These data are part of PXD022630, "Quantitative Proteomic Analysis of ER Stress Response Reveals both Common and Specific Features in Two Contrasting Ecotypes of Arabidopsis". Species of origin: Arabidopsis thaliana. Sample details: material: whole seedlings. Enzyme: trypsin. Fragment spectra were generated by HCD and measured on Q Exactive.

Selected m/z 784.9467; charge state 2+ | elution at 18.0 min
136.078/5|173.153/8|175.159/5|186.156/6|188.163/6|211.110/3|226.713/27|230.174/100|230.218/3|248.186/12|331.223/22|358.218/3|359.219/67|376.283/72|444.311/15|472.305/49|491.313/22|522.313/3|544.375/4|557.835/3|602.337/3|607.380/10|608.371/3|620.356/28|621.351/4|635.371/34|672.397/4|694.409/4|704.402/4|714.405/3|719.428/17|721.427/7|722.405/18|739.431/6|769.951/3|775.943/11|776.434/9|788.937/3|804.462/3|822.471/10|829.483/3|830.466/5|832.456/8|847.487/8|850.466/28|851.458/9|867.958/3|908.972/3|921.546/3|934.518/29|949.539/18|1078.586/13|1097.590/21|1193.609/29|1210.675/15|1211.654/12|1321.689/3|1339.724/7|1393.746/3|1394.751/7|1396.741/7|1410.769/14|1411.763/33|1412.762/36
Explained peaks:
136.078  imm(Y)
230.174  cleaved tag
331.223  a1
359.219  b1
376.283  y1
444.311  a2
472.305  b2
491.313  y2
602.337  y3-H2O
607.380  a3
620.356  y3
621.351  y3 13C
635.371  b3
694.409  a4
719.428  y4
722.405  b4
775.943  precursor-H2O 2+
776.434  precursor-NH3 2+
822.471  a5
829.483  y5-H2O
830.466  y5-NH3
832.456  b5-H2O
847.487  y5
850.466  b5
851.458  b5 13C
921.546  a6
934.518  y6
949.539  b6
1078.586  b7
1097.590  y7
1193.609  b8
1210.675  y8
Assignment: [+229.1629]-ELYSQVEDK[+229.1629]
Reliability: almost certain, 99%
Theoretical neutral mass: 1567.8499 Da
Precursor error: +18.4 ppm
Bonds covered: 8 of 8
From protein: Magnesium-chelatase subunit ChlH, chloroplastic (CHLH, Q9FNB0)
Protein positions: 1367-1375
Taxon: Arabidopsis thaliana
Neutral mass: 1567.879 Da
Order not fixed by the main ion series: none